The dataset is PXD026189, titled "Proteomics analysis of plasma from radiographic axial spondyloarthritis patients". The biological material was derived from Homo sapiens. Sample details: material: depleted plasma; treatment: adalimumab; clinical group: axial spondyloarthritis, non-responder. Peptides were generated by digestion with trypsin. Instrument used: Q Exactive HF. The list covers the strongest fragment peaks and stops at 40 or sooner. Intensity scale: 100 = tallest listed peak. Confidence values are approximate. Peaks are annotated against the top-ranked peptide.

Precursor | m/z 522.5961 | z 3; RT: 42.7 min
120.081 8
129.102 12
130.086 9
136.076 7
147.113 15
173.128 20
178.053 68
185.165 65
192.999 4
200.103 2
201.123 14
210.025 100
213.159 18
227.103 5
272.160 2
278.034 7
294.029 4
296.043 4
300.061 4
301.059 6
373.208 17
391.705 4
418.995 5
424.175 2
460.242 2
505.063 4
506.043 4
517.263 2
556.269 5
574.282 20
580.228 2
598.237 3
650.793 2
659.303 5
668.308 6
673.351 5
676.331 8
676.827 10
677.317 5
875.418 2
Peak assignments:
| m/z | ion |
|---|---|
| 147.113 | y1 +K |
| 373.208 | y3 +PE |
| 460.242 | y4 +S |
| 517.263 | y5 +G |
| 574.282 | y6 +G |
| 673.351 | y7 +V |
| 677.317 | y13++ |
| 213.159 | b2 +VL |
| 129.102 | y1-H2O |
| 130.086 | y1-NH3 |
| 556.269 | y6-H2O |
| 668.308 | y13-H2O++ |
| 875.418 | b8-H2O |
| 185.165 | a2 |
| 272.160 | int SLA |
Proposed peptides:
- VLSLAQEQVGGSPEK plus an aluminium ion in place of three protons (+23.958 Da), site not determined - 90%
Precursor neutral mass: 1564.766 Da